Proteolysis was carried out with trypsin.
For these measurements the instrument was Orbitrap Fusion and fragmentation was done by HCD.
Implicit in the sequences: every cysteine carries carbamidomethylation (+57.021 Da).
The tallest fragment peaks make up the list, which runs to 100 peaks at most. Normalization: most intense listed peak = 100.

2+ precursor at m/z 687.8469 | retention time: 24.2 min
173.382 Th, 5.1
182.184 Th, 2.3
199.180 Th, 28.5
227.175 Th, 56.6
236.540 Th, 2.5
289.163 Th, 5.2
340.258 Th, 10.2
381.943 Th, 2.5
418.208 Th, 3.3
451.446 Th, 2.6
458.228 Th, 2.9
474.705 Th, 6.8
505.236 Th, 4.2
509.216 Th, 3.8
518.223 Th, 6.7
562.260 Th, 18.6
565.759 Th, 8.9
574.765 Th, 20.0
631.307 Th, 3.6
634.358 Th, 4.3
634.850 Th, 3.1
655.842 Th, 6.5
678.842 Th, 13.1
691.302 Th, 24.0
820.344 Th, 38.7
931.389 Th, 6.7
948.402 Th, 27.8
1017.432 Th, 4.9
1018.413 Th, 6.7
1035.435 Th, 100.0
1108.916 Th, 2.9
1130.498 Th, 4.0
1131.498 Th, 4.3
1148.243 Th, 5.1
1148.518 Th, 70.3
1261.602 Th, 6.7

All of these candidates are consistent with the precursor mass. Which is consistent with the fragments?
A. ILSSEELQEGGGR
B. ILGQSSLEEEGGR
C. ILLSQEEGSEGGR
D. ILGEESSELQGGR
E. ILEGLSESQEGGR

Answer: C
Count of matched b and y ions: 6 for A, 7 for B, 16 for C, 6 for D and 7 for E.

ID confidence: 99%
Identified fragments:
289.163 y3
418.208 y4
505.236 y5
562.260 y6
691.302 y7
820.344 y8
948.402 y9
474.705 y9(2+)
1035.435 y10
518.223 y10(2+)
1148.518 y11
574.765 y11(2+)
1261.602 y12
631.307 y12(2+)
227.175 b2
340.258 b3
1017.432 y10-18
1018.413 y10-17
509.216 y10-18(2+)
1130.498 y11-18
1131.498 y11-17
565.759 y11-18(2+)
199.180 a2
678.842 precursor-18(2+)
458.228 int(LSQE)